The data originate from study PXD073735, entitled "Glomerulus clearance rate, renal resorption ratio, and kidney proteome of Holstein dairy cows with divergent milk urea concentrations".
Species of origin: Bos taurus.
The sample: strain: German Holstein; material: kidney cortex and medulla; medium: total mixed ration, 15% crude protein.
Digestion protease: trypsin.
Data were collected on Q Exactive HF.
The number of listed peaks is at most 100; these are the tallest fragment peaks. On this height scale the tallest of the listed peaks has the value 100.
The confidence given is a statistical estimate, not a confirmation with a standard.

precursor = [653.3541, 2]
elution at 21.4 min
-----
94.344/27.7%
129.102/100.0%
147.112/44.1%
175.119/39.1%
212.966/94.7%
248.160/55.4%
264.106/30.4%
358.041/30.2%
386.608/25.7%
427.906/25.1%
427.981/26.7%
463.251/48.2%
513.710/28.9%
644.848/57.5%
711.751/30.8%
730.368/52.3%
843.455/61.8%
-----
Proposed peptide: TRTEELISQTK, probability 90%
Error: +0.0 ppm | Share of listed intensity explained: 46% | Backbone bonds with an ion: 4 of 10 | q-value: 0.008 | Protein match: Neurolysin, mitochondrial (NLN, A2VDQ5) | Location: 59-69 | Species: Bos taurus
Annotated peaks:
y1-18	129.102
y1	147.112
y2	248.160
y4	463.251
b6	730.368
b7	843.455